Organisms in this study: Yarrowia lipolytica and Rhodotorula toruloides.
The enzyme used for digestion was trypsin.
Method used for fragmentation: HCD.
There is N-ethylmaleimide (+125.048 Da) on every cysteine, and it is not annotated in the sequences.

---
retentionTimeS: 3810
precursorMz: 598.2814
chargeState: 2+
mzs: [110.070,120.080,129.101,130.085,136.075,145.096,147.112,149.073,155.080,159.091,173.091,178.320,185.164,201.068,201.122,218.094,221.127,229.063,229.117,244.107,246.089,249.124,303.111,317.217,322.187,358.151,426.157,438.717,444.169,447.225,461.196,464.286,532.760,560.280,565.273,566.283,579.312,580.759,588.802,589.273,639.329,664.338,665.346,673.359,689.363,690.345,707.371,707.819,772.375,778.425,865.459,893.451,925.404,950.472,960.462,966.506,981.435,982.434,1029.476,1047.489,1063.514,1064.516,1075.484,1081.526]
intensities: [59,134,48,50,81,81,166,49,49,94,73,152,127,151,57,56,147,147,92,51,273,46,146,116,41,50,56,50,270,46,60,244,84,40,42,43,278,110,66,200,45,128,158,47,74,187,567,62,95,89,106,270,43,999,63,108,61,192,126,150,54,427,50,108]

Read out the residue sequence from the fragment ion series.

The precursor appears at m/z 598.2814 with charge 2+; its neutral mass is 1194.548 Da.

y ladder (C-terminus first), start = water + proton (19.018):
y1 147.112: +128.094 = K
y3 317.217: +170.105 = a gap, perhaps A + V, or G + L/I
y4 464.286: +147.069 = F
y5 579.312: +115.026 = D
y6 707.371: +128.059 = Q
y7 893.451: +186.080 = W
y8 950.472: +57.021 = G
y9 1064.516: +114.044 = N
MH+ - last y ion: 131.04 = M

The b ions, taken from the N-terminus, build up from a proton (1.007):
b2 246.089: +245.082 = a gap, perhaps M + N
b3 303.111: +57.022 = G

That gives MNGWQDF[170.105 Da]K; these steps do not settle the rest.

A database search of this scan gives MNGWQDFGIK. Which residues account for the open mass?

Gap 170.105 -> GI (170.106)
Total: 1194.549 Da calculated, 1194.548 Da from the precursor.

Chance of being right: 0.99
Annotation: 120.080 (imm F), 129.101 (y1-H2O), 130.085 (y1-NH3), 147.112 (y1), 159.091 (imm W), 218.094 (a2), 229.063 (b2-NH3), 244.107 (int(GW)), 246.089 (b2), 303.111 (b3), 317.217 (y3), 358.151 (int(NGW)), 438.717 (y7-NH3^2), 447.225 (y7^2), 464.286 (y4), 532.760 (y9^2), 579.312 (y5), 589.273 (prec-H2O^2), 689.363 (y6-H2O), 690.345 (y6-NH3), 707.371 (y6), 893.451 (y7), 950.472 (y8), 1047.489 (y9-NH3), 1064.516 (y9)